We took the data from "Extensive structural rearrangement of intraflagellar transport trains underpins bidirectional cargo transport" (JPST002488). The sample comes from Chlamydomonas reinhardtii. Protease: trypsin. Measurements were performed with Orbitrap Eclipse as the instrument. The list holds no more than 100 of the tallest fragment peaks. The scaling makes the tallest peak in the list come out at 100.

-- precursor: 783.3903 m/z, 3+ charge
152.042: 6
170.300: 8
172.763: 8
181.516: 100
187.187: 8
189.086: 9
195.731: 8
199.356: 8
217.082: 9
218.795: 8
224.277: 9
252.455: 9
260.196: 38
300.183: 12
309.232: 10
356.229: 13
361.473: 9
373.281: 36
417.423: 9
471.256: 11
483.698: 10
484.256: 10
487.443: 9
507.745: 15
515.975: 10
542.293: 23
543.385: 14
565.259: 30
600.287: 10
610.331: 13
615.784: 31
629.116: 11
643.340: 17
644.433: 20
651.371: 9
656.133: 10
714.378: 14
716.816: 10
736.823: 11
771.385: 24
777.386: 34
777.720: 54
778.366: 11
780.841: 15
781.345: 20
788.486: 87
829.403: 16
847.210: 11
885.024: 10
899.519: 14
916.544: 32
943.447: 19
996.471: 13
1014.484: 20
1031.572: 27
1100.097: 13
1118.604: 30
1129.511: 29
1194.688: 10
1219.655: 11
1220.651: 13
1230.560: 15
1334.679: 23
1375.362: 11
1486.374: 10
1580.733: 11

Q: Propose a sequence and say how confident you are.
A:
- KAGVDATADNADTSDQGSTGIILK (confidence 0.99)

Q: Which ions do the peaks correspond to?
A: 189.09 int TS, 217.08 int DT, 260.20 y2, 356.23 b4, 373.28 y3, 471.26 b5, 507.75 b11^2, 542.29 b6, 543.39 y5, 565.26 b12^2, 610.33 y12^2, 615.78 b13^2, 643.34 b7, 644.43 y6, 714.38 b8, 716.82 b15^2, 777.39 precursor-H2O^3, 777.72 precursor-NH3^3, 780.84 b16^2, 781.35 b16^2 13C, 788.49 y8, 829.40 b9, 899.52 y9-NH3, 916.54 y9, 943.45 b10, 996.47 b11-H2O, 1014.48 b11, 1031.57 y10, 1118.60 y11, 1129.51 b12, 1219.66 y12, 1220.65 y12 13C, 1230.56 b13, 1334.68 y13

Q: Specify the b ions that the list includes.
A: b4, b5, b6, b7, b8, b9, b10, b11, b12, b13, b15 and b16.

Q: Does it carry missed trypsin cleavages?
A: 1 left uncut: after K1.